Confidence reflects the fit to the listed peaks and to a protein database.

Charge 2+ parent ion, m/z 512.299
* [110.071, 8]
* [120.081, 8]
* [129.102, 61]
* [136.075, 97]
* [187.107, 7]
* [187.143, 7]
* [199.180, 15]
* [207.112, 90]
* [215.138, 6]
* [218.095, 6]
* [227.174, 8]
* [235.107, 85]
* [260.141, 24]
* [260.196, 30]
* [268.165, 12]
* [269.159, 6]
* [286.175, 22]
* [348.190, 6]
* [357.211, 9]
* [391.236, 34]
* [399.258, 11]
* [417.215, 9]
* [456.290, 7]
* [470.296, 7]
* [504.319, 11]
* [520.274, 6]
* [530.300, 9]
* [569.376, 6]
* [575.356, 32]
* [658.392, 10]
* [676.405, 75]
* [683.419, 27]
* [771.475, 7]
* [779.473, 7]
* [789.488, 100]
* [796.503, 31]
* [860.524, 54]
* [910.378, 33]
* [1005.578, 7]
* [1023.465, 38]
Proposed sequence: YALTAIMKL
Confidence in the match: 60%
Competing matches: YALTALMKL 40%
Neutral mass: 1022.583 Da
What each peak is (best match):
136.08 immonium Y
187.14 internal LT-CO
207.11 a2
215.14 internal LT
235.11 b2
260.14 internal MK
260.20 y2
268.17 internal ALT-H2O
286.18 internal ALT
348.19 b3
357.21 internal ALTA
391.24 y3
399.26 internal LTAI
417.22 internal TAIM
504.32 y4
520.27 b5
575.36 y5
658.39 y6-H2O
676.41 y6
771.48 y7-H2O
789.49 y7
860.52 y8

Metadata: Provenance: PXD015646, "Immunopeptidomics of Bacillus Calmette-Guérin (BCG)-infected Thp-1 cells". The peptides went into the measurement without being digested by a protease. Instrument used: Orbitrap Fusion Lumos.